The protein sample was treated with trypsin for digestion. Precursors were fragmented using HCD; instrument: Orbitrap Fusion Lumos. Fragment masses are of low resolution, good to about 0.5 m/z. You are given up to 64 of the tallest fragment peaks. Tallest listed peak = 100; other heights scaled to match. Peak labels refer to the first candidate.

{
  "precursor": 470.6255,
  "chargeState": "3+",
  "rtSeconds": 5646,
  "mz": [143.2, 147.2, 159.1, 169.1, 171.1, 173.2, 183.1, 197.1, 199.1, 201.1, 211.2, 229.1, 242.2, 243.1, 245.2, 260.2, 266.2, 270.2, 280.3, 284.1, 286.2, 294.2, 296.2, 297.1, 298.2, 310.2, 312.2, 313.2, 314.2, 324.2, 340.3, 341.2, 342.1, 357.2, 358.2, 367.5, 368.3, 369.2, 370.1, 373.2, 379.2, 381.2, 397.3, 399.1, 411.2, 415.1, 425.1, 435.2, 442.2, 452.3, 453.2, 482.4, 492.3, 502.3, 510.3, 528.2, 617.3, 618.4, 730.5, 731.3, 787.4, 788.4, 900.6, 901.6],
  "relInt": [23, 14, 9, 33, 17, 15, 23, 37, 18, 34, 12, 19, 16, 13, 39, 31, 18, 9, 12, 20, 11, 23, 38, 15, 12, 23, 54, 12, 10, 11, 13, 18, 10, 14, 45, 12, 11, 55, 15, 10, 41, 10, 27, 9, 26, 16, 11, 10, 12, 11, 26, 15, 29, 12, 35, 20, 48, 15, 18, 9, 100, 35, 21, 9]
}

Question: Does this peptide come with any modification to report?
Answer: No, there is none to report.

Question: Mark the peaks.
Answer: y1+ at 147.2; a2+ at 173.2; b2-H2O+ at 183.1; b2+ at 201.1; y2-H2O+ at 242.2; y2+ at 260.2; a3+ at 286.2; b3-H2O+ at 296.2; b6++ at 312.2; y3+ at 373.2; b8++ at 397.3; b4+ at 411.2; b5-H2O+ at 492.3; y4+ at 502.3; b5+ at 510.3; y5+ at 617.3; y5+ M+1 at 618.4; y6+ at 730.5; y7+ at 787.4; y7+ M+1 at 788.4; y8+ at 900.6; y8+ M+1 at 901.6

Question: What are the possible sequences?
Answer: {"ISLPVIGLDEILK": 0.99}

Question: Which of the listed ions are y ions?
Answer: y1, y2, y3, y4, y5, y6, y7 and y8.

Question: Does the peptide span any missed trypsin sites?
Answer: None present.

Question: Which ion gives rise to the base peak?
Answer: Ion y7+ is the peak at m/z 787.4: the last 7 residues (GLDEILK), charge 1+.

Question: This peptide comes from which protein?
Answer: Sarcoplasmic/endoplasmic reticulum calcium ATPase 1 (ATP2A1, O14983), residues 973 to 985.